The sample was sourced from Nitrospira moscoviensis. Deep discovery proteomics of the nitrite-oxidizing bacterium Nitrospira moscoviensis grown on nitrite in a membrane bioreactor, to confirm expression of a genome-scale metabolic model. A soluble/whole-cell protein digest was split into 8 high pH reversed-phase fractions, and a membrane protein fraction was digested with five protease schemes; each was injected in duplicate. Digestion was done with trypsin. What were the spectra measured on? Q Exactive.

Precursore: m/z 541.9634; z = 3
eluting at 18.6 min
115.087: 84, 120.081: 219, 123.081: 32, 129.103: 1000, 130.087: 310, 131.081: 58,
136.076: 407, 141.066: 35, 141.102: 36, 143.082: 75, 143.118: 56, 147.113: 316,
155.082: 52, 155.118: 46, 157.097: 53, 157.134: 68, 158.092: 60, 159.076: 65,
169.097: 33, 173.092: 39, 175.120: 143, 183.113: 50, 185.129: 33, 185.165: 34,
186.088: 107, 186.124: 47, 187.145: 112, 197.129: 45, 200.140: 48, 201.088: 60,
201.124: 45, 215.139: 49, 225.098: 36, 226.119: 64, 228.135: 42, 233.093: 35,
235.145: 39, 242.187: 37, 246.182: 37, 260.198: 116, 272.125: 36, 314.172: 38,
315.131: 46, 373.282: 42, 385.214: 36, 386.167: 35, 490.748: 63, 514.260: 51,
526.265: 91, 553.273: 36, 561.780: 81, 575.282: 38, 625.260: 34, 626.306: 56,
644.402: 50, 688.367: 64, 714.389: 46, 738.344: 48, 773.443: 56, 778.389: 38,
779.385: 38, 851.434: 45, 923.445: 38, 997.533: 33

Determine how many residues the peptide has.
15 residues.

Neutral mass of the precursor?
The m/z less the proton mass (1.00728), all multiplied by 3, is 1622.868 Da.

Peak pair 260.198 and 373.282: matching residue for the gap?
The difference is 113.084, which corresponds to leucine or isoleucine (L/I), residue mass 113.084.

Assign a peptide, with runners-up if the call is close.
1. KANAEISHEAAELLK - very strong, 99%

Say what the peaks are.
129.103 (y1-H2O), 147.113 (y1), 130.087 (y1-NH3), 260.198 (y2), 187.145 (y3++), 526.265 (b10++), 561.780 (b11++), 490.748 (b9++), 626.306 (b12++), 773.443 (y7), 514.260 (b5), 183.113 (b2-NH3), 644.402 (y6), 200.140 (b2), 315.131 (int NAE), 714.389 (b7), 851.434 (b8), 373.282 (y3), 314.172 (b6++), 242.187 (y2-H2O), 272.125 (int EAA), 385.214 (b4), 553.273 (b11-NH3++), 386.167 (int ANAE), 997.533 (y9)

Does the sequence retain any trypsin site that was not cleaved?
No cut occurred after K1, so the count is 1.